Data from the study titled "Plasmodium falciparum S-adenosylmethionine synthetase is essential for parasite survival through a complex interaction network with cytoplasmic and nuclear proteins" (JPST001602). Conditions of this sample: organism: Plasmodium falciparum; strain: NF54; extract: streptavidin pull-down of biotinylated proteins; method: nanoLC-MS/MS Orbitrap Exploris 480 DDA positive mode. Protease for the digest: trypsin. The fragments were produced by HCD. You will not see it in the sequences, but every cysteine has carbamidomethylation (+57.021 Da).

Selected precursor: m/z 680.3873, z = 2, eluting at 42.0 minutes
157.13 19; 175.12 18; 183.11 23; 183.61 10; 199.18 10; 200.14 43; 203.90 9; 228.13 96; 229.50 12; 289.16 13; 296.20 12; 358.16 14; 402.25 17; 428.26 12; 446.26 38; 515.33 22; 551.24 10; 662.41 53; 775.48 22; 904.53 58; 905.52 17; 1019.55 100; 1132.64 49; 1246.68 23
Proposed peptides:
* INIDELFILNR 99%
Modifications: none
Molecular formula: C62H102N16O18
Precursor mass error: +3.1 ppm
Bonds covered: 10 of 10
Precursor neutral mass: 1358.760 Da
Stretches of unproven order: none
Interpreted peaks: 175.12: y1, 289.16: y2, 402.25: y3, 515.33: y4, 662.41: y5, 775.48: y6, 904.53: y7, 1019.55: y8, 1132.64: y9, 1246.68: y10, 228.13: b2, 200.14: a2, 358.16: IDE internal